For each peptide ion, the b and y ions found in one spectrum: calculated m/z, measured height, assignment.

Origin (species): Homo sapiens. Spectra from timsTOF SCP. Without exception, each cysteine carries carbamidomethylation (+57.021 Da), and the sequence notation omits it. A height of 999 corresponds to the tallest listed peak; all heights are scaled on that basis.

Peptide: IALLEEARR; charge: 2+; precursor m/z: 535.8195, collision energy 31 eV
402.257	494	y_3
531.300	862	y_4
660.342	999	y_5
740.419	242	b_7
773.426	641	y_6
886.510	894	y_7
896.520	747	b_8
957.548	558	y_8

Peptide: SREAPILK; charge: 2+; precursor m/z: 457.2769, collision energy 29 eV
260.197	306	y_2
373.183	244	b_3
373.281	413	y_3
444.220	364	b_4
470.334	342	y_4
541.273	275	b_5
541.371	271	y_5
654.357	999	b_6
670.413	218	y_6
767.441	484	b_7

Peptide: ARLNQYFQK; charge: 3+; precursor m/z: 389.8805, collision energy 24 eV
275.171	575	y_2
341.230	810	b_3
422.240	620	y_3
455.272	447	b_4
583.331	999	b_5
585.303	553	y_4
746.394	462	b_6

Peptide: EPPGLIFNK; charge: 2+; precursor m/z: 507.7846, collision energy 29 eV
408.224	524	y_3
521.308	664	y_4
634.392	518	y_5
691.414	639	y_6
788.466	999	y_7

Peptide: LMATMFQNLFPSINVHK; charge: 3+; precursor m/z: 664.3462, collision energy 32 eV
245.132	558	b_2
316.169	716	b_3
397.730	857	y_7²⁺
417.217	661	b_4
471.264	834	y_8²⁺
497.283	857	y_4
548.257	535	b_5
610.367	393	y_5
648.857	999	y_11²⁺
697.399	157	y_6
722.391	904	y_12²⁺
794.452	763	y_7
823.384	605	b_7
838.435	393	y_14²⁺
873.953	865	y_15²⁺
937.427	519	b_8
941.520	669	y_8
1050.511	550	b_9
1168.647	440	y_10
1296.706	165	y_11

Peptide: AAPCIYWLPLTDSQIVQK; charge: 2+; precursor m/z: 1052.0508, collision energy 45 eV
487.324	615	y_4
513.249	602	b_5
615.382	271	y_5
676.312	999	b_6
702.414	701	y_6
862.392	278	b_7
918.489	337	y_8
975.476	596	b_8
1128.626	351	y_10
1241.710	556	y_11

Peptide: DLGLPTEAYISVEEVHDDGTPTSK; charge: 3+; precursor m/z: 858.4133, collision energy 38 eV
286.140	951	b_3
399.224	864	b_4
432.245	932	y_4
533.293	682	y_5
590.314	922	y_6
888.918	624	y_16²⁺
1039.482	999	y_19²⁺
1088.008	980	y_20²⁺

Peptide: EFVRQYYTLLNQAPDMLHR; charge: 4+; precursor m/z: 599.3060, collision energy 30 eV
312.178	759	y_2
384.695	876	y_6²⁺
420.213	780	y_7²⁺
425.262	657	y_3
484.243	534	y_8²⁺
532.288	622	b_4
541.264	506	y_9²⁺
556.302	719	y_4
654.348	520	y_11²⁺
660.346	637	b_5
671.329	999	y_5
704.872	985	y_12²⁺
768.382	622	y_6
786.404	370	y_13²⁺
823.410	431	b_6
839.419	404	y_7
1087.521	486	b_8
1200.605	500	b_9

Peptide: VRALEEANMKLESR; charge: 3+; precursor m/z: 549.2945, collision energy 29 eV
262.151	427	y_2
316.690	912	y_5²⁺
382.210	560	y_6²⁺
391.194	785	y_3
439.232	999	y_7²⁺
440.298	271	b_4
474.750	543	y_8²⁺
504.278	485	y_4
569.341	872	b_5
628.345	491	b_11²⁺
632.373	485	y_5
692.866	566	b_12²⁺
695.853	624	y_12²⁺
698.383	439	b_6
763.413	416	y_6
769.420	427	b_7
877.456	323	y_7
883.463	502	b_8
948.493	358	y_8
1014.504	335	b_9
1384.725	52	b_12